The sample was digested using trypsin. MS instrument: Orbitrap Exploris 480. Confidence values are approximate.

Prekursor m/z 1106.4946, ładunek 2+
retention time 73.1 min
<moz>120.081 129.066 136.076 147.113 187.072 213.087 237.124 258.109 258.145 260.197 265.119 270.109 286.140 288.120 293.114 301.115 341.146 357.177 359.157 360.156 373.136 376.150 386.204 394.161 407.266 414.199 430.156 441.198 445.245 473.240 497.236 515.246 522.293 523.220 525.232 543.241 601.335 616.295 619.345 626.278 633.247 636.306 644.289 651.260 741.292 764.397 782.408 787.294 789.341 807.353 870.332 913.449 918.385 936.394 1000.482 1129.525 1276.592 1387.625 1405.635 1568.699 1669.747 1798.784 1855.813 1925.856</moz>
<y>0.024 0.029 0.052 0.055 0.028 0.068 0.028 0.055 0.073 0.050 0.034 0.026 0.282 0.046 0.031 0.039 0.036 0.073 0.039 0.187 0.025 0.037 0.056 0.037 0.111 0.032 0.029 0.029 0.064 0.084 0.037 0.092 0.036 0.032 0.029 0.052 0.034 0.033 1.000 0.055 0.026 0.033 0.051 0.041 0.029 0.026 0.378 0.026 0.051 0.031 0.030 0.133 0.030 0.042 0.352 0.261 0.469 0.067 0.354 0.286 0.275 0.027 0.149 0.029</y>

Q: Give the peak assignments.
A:
* 619.345 = y5
* 1276.592 = y10
* 782.408 = y6
* 1405.635 = y11
* 1000.482 = y8
* 1568.699 = y12
* 286.140 = b3
* 1669.747 = y13
* 1129.525 = y9
* 360.156 = int. PDF
* 1855.813 = y15
* 913.449 = y7
* 407.266 = y3
* 515.246 = a6
* 473.240 = int. PDFI
* 357.177 = b4
* 258.145 = a3
* 213.087 = int. PD
* 1387.625 = y11-H2O
* 386.204 = a5
* 626.278 = b7-H2O
* 147.113 = y1
* 258.109 = int. AGE
* 136.076 = imm Y
* 543.241 = b6
* 789.341 = b8-H2O
* 644.289 = b7
* 260.197 = y2
* 288.120 = int. GET
* 936.394 = b9
* 359.157 = int. AGET
* 376.150 = int. YPD
* 394.161 = int. ETY
* 522.293 = y4
* 265.119 = int. TY
* 601.335 = y5-H2O
* 616.295 = a7
* 523.220 = int. YPDF
* 414.199 = b5
* 293.114 = int. YE
* 807.353 = b8
* 918.385 = b9-H2O
* 525.232 = b6-H2O
* 129.066 = int. AG
* 237.124 = int. TY-CO
* 187.072 = int. GE
* 1798.784 = y14
* 270.109 = int. GET-H2O
* 764.397 = y6-H2O
* 120.081 = imm F

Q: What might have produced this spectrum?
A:
1) DGIAGETYEFESMYPDFIK (99%)

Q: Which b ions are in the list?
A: b3, b4, b5, b6, b7, b8 and b9.

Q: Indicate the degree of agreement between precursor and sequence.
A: From the calculated m/z, 1106.4932, an error of +1.3 ppm follows.

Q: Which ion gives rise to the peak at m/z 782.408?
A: Identity of m/z 782.408: y6 - the last 6 residues (YPDFIK), charge 1+.

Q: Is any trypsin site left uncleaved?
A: No.